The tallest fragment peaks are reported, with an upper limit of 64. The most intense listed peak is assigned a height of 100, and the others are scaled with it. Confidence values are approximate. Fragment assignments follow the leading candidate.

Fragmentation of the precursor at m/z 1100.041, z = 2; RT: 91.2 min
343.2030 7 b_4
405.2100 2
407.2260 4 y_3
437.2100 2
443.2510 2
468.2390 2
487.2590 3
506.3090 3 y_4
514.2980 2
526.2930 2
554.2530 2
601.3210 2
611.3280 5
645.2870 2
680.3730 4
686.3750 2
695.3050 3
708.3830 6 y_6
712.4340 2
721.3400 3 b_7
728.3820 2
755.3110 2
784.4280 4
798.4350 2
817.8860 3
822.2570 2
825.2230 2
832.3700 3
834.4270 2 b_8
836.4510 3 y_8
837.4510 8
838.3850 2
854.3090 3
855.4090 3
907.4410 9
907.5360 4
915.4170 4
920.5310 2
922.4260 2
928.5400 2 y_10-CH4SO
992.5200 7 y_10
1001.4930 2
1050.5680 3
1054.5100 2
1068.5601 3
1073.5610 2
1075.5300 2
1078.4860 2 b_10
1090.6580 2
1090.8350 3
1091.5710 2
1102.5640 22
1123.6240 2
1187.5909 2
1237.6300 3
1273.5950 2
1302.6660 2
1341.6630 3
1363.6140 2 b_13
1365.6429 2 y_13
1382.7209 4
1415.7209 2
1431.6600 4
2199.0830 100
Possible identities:
1. LSAASTW(kyn)LEDEGVGATTVM(ox)LK (confidence 0.35)
2. something else (confidence 0.65)
Observed mass: 2198.067 Da

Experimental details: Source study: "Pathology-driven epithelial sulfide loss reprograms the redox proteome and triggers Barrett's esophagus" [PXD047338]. Organism(s): Homo sapiens. Sample conditions: material: esophageal biopsy. Proteolytic enzyme: trypsin. The experiment used timsTOF Pro 2 as its mass spectrometer.